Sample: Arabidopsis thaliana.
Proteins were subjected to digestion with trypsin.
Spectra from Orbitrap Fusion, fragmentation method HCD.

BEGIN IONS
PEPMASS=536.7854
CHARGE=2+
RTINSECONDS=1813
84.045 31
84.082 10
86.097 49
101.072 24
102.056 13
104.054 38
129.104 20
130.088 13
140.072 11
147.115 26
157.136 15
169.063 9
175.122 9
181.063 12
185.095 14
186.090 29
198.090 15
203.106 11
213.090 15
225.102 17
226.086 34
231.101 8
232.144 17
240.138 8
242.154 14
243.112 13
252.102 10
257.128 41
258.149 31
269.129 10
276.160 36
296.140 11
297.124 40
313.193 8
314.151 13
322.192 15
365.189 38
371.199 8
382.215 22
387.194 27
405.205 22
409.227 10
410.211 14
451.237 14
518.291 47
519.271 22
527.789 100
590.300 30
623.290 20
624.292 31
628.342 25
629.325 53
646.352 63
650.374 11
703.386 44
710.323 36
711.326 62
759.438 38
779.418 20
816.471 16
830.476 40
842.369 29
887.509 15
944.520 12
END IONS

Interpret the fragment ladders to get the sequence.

The precursor at m/z 536.7854 with charge 2+ has a neutral mass of 1071.556 Da.

The y series is read from the C-terminus and starts from water plus a proton (19.018):
y1 147.115: +128.097 = K
y2 276.160: +129.045 = E
y3 405.205: +129.045 = E
y4 518.291: +113.086 = L/I
y5 646.352: +128.061 = Q
y6 759.438: +113.086 = L/I
y7 830.476: +71.038 = A
y8 944.520: +114.044 = N
Last y ion to whole peptide (MH+): 128.04 = Q

b ladder, read from the N-terminal end, beginning with a proton (1.007):
b2 243.112: +242.105 = a gap, perhaps N + Q
b3 314.151: +71.039 = A

Record: peptide QNAIQLEEK, matched; mass 1071.556 Da, calculated. Telling L from I takes more than these masses.

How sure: 0.99
Assignments: E-H2O immonium (84.045) | K-NH3 immonium (84.082) | L/I immonium (86.097) | a1 (101.072) | E immonium (102.056) | y1-H2O (129.104) | y1-NH3 (130.088) | y1 (147.115) | int. NA (186.090) | b2-H2O (225.102) | b2-NH3 (226.086) | int. IQ (242.154) | b2 (243.112) | y2-H2O (258.149) | y2 (276.160) | b3-H2O (296.140) | b3-NH3 (297.124) | int. AIQ (313.193) | b3 (314.151) | int. QLE (371.199) | y3-H2O (387.194) | y3 (405.205) | b4-H2O (409.227) | b4-NH3 (410.211) | y4 (518.291) | precursor-H2O(2+) (527.789) | y5-H2O (628.342) | y5-NH3 (629.325) | y5 (646.352) | b6-H2O (650.374) | y6 (759.438) | b7-H2O (779.418) | y7 (830.476) | y8 (944.520)